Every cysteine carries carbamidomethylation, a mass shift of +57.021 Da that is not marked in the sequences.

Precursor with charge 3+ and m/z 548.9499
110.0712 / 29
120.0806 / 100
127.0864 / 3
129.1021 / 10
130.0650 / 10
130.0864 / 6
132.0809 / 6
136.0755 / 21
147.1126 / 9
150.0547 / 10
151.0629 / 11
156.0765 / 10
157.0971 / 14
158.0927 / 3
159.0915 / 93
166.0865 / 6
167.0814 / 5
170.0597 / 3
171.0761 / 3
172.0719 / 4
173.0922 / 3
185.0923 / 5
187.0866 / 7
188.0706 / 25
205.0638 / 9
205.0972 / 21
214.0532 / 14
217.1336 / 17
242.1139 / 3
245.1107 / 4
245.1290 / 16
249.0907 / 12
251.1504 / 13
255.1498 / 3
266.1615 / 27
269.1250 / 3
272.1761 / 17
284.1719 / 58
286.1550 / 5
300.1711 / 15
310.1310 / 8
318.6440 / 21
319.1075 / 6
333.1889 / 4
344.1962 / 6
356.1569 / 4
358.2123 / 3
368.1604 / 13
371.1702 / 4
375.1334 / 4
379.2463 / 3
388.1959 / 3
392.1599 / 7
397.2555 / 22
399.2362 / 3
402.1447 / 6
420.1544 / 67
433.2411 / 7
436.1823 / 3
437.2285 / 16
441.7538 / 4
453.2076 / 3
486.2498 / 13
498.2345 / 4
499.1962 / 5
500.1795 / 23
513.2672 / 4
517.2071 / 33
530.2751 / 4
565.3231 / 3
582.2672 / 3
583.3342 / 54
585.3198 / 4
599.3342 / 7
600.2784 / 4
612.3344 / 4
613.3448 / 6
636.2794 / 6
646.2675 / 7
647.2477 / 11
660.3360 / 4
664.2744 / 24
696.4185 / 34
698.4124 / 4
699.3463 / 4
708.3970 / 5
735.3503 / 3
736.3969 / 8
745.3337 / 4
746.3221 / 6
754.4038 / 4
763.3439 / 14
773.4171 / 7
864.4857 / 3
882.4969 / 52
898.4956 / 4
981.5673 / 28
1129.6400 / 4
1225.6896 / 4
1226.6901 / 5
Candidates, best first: {"TM(ox)GNPFVWIWLHK": "almost certain"}
Theoretical neutral mass: 1643.8283 Da
Mass error: -0.2 ppm
Intensity explained: 76%
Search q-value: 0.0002
Neutral mass: 1643.828 Da
Fragment ions:
- 110.0712: imm(H)
- 120.0806: imm(F)
- 129.1021: y1-H2O
- 130.0864: y1-NH3
- 147.1126: y1
- 159.0915: imm(W)
- 172.0719: internal GN
- 185.0923: b2-CH4SO
- 205.0638: internal M(ox)G
- 217.1336: internal PF-CO
- 242.1139: b3-CH4SO
- 245.1290: internal PF
- 249.0907: b2
- 251.1504: internal LH
- 266.1615: y2-H2O
- 269.1250: internal GNP
- 272.1761: internal WI-CO
- 284.1719: y2
- 286.1550: internal VW
- 300.1711: internal WI
- 319.1075: internal M(ox)GN
- 344.1962: internal PFV
- 356.1569: b4-CH4SO
- 379.2463: y3-H2O
- 392.1599: a4
- 397.2555: y3
- 399.2362: internal VWI
- 402.1447: b4-H2O
- 420.1544: b4
- 433.2411: y6-NH3++
- 437.2285: internal WLH
- 441.7538: y6++
- 453.2076: b5-CH4SO
- 486.2498: internal WIW
- 499.1962: b5-H2O
- 500.1795: b5-NH3
- 517.2071: b5
- 530.2751: internal PFVW
- 565.3231: y4-H2O
- 583.3342: y4
- 585.3198: internal VWIW
- 599.3342: internal WIWL
- 600.2784: b6-CH4SO
- 613.3448: y9++
- 636.2794: a6
- 646.2675: b6-H2O
- 647.2477: b6-NH3
- 664.2744: b6
- 696.4185: y5
- 699.3463: b7-CH4SO
- 735.3503: a7
- 745.3337: b7-H2O
- 746.3221: b7-NH3
- 763.3439: b7
- 882.4969: y6
- 981.5673: y7
- 1225.6896: y9
- 1226.6901: y9 13C

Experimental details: enzyme=trypsin. Instrument: Orbitrap Exploris 480, HCD.